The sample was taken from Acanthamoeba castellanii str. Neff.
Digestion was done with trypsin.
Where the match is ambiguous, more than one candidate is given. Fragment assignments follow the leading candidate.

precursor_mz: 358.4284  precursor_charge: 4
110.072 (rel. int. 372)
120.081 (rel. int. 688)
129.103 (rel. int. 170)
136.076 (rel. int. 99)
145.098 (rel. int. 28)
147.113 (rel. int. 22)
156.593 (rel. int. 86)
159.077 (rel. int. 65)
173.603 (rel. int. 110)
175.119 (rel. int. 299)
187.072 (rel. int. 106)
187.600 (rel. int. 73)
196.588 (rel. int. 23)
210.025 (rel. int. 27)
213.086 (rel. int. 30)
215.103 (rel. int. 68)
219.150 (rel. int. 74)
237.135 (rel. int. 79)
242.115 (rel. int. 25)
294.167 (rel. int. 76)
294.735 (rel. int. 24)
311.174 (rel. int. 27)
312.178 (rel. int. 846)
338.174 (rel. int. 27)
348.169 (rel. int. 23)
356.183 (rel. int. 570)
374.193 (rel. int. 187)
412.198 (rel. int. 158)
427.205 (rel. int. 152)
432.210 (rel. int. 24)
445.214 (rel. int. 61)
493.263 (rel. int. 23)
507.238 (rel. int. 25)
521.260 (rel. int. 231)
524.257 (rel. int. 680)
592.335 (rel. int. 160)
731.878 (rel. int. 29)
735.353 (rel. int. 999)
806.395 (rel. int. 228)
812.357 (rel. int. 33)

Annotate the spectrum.
ion	m/z
H immonium	110.07
F immonium	120.08
y2²⁺	156.59
int. DA-CO	159.08
y1	175.12
int. DA	187.07
b3²⁺	187.60
int. PD	213.09
int. VD	215.10
b2	237.14
y2-H2O	294.17
y2	312.18
b3-H2O	356.18
b3	374.19
y3	427.21
a4	493.26
b4	521.26
y4	524.26
b6	735.35
b7	806.40

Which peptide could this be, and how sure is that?
HVHFVDATPDHR
Chance of being right: 99%

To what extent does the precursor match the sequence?
The calculated m/z comes out at 358.4286, for an error of -0.4 ppm.

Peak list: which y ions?
y1, y2, y3 and y4.

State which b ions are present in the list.
b2, b3, b4, b6 and b7.